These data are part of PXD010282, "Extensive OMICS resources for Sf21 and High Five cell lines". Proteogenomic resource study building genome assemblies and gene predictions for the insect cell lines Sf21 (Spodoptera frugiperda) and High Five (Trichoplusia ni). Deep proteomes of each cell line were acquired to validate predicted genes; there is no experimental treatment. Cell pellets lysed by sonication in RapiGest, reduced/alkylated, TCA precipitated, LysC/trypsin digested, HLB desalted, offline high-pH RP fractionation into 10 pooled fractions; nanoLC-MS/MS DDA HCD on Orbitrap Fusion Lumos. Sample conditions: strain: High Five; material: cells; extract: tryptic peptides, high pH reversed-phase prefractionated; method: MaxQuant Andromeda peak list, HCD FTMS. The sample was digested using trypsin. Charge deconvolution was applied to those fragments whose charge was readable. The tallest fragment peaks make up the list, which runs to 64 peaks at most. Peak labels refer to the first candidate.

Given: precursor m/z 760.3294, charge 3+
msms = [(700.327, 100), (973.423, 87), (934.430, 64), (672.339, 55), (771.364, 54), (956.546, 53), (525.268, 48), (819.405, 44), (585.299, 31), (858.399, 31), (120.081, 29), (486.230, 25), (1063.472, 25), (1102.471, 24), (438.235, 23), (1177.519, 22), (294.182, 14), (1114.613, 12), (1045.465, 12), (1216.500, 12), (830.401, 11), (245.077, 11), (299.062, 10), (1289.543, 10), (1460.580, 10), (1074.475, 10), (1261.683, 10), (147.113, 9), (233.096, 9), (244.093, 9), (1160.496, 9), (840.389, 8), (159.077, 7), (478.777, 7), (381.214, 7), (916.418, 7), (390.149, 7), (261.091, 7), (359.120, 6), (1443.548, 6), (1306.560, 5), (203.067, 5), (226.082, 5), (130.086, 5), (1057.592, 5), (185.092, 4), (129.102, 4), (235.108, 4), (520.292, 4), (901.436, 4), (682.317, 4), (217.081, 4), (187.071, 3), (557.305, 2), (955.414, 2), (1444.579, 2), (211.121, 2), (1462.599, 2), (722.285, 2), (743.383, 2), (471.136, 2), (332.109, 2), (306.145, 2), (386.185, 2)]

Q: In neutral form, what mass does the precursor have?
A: Neutral mass: 2277.966 Da; formula: (m/z − 1.00728) × 3.

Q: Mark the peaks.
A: 147.113 -> y1+ +K; 294.182 -> y2+ +F; 381.214 -> y3+ +S; 438.235 -> y4+ +G; 525.268 -> y5+ +S; 672.339 -> y6+ +F; 819.405 -> y7+ +F; 934.430 -> y8+ +D; 1063.472 -> y9+ +E; 1177.519 -> y10+ +N; 1306.560 -> y11+ +E; 486.230 -> b4+; 585.299 -> b5+ +V; 700.327 -> b6+ +D; 771.364 -> b7+ +A; 386.185 -> b7++; 858.399 -> b8+ +S; 973.423 -> b9+ +D; 1102.471 -> b10+ +E; 1216.500 -> b11+ +N; 1460.580 -> b13+ +ED; 129.102 -> y1-H2O+; 130.086 -> y1-NH3+; 916.418 -> y8-H2O+; 1045.465 -> y9-H2O+; 1160.496 -> y10-NH3+; 1289.543 -> y11-NH3+; 211.121 -> b2-NH3+; 235.108 -> b4-NH3++; 682.317 -> b6-H2O+; 840.389 -> b8-H2O+; 955.414 -> b9-H2O+; 1443.548 -> b13-NH3+; 722.285 -> b13-NH3++; 557.305 -> a5+; 830.401 -> a8+; 1074.475 -> a10+; 159.077 -> int. AS; 187.071 -> int. DA; 203.067 -> int. SD; 217.081 -> int. DE-CO; 226.082 -> int. EN-H2O; 244.093 -> int. EN; 245.077 -> int. DE; 332.109 -> int. SDE; 359.120 -> int. DEN; 120.081 -> immonium F

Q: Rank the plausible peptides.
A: AREEVDASDENEDFFSGSFK (high, 99%)

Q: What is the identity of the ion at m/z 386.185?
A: m/z 386.185 corresponds to b7++, i.e. the first 7 residues (AREEVDA), charge 2+.

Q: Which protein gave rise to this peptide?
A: Tubulin-specific chaperone C isoform X2 (LOC113497281, A0A7E5VW48, Trichoplusia ni), residues 86 to 105.

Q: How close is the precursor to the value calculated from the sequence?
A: The computed m/z is 760.3293; the error is therefore +0.1 ppm.